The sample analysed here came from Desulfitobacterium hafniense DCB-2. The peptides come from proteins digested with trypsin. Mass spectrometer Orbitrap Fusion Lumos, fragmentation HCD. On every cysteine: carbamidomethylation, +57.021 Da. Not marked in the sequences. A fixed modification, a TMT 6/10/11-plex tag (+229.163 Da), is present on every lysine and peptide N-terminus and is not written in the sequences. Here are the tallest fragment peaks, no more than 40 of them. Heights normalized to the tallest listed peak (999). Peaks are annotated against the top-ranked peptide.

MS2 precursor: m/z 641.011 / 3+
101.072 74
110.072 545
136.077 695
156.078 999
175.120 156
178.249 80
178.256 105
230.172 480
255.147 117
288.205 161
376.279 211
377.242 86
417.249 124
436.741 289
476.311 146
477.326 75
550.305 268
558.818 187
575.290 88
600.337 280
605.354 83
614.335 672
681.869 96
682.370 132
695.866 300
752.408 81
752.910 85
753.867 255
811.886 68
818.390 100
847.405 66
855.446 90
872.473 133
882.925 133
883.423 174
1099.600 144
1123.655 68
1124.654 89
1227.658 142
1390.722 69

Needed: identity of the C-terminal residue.
Histidine (H).

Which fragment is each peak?
ion	m/z
y1 +H	156.078
y2 +V	255.147
b5	872.473
b5²⁺	436.741
b7 +IN	1099.600
b7²⁺	550.305
b8 +Q	1227.658
b8²⁺	614.335
b9 +Y	1390.722
b9²⁺	695.866
b10²⁺ +L	752.408
b5-NH3	855.446
imm. Q	101.072
imm. H	110.072
imm. Y	136.077
whole tag	230.172
b10²⁺ 13C	752.910

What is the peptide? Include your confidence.
LREEDINQYLYVH
Probability: 0.99

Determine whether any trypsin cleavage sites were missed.
1 left uncut: after R2.